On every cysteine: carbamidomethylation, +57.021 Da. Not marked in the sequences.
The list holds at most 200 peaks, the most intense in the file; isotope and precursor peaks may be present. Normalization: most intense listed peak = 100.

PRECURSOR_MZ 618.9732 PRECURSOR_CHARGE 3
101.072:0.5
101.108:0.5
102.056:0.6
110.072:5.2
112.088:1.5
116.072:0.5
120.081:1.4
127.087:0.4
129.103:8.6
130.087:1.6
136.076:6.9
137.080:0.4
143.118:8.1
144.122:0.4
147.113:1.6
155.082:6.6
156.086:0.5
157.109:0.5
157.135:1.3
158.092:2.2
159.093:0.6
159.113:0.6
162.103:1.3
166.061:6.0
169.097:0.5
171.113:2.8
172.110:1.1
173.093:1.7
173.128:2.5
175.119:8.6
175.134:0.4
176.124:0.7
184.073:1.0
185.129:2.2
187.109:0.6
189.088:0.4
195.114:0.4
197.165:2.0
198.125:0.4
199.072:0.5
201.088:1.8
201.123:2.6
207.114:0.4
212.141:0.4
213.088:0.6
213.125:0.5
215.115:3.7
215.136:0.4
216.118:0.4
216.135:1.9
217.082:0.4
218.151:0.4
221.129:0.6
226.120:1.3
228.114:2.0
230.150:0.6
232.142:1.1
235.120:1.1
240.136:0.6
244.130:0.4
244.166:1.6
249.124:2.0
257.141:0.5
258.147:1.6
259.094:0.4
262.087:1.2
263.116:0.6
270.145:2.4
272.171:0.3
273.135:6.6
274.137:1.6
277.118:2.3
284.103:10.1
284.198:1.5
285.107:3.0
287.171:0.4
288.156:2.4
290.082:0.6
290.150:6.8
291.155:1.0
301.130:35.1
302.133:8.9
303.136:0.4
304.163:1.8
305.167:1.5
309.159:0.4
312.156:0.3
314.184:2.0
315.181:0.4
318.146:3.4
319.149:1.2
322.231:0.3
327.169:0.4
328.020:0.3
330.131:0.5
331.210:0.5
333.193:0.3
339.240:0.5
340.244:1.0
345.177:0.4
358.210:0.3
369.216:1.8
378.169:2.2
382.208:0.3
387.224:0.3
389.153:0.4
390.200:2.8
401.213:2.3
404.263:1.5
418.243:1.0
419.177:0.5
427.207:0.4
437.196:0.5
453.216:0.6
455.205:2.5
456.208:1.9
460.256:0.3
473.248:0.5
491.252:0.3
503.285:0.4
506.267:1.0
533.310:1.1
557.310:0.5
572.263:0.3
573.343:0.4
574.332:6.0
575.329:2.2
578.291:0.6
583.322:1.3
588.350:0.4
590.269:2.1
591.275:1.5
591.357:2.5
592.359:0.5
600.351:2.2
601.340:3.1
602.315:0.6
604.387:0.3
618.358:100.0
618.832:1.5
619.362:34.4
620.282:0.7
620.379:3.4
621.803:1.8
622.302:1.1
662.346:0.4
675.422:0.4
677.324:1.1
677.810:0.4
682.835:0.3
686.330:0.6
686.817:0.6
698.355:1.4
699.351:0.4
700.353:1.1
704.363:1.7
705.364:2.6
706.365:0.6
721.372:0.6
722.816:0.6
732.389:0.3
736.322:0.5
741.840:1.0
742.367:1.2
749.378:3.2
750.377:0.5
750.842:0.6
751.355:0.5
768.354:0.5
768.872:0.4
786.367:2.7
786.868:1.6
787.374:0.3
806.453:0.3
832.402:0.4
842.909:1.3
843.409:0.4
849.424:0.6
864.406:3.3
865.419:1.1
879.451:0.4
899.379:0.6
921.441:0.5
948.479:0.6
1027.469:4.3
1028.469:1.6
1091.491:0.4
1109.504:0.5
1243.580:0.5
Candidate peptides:
#1 GIIAEESKYDSEETRK, firm, 99%
Formula: C78H127N21O31
Share of listed intensity explained: 15%
Bonds covered: 13 of 15
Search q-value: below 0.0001
Protein match: P-loop containing nucleoside triphosphate hydrolase protein (NCU00102, Q7RYM6)
Residues: 193-208
Taxon: Neurospora crassa
Neutral mass: 1853.898 Da
Order taken from the database: G1-I2, T14-R15
Peak annotations:
| m/z | ion |
|---|---|
| 101.11 | immonium K |
| 102.06 | immonium E |
| 112.09 | immonium R-NH3 |
| 129.10 | y1-H2O |
| 130.09 | y1-NH3 |
| 136.08 | immonium Y |
| 137.08 | immonium Y 13C |
| 143.12 | a2 |
| 144.12 | a2 13C |
| 147.11 | y1 |
| 171.11 | b2 |
| 258.15 | y4-H2O 2+ |
| 284.20 | b3 |
| 404.26 | y3 |
| 533.31 | y4 |
| 578.29 | y9 2+ |
| 621.80 | y10 2+ |
| 622.30 | y10 2+ 13C |
| 662.35 | y5 |
| 677.32 | y11-H2O 2+ |
| 677.81 | y11-NH3 2+ |
| 686.33 | y11 2+ |
| 700.35 | b7 |
| 741.84 | y12-H2O 2+ |
| 749.38 | y6 |
| 750.38 | y6 13C |
| 750.84 | y12 2+ |
| 768.35 | b14-NH3 2+ |
| 786.37 | y13 2+ |
| 786.87 | y13 2+ 13C |
| 787.37 | y13 2+ 13C2 |
| 842.91 | y14 2+ |
| 843.41 | y14 2+ 13C |
| 864.41 | y7 |
| 1027.47 | y8 |
| 1028.47 | y8 13C |

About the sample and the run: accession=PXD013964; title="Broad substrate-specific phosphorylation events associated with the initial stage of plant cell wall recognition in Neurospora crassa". Sample source (organism): Neurospora crassa. Recorded for this sample: strain: FGSC 2489; genotype: wild type; medium: Vogel's salts, pre-grown on 2% sucrose; treatment: D-galacturonic acid + L-rhamnose; dose: 1 mM each; time: 2 minute. Enzyme: trypsin. Spectra from Q Exactive.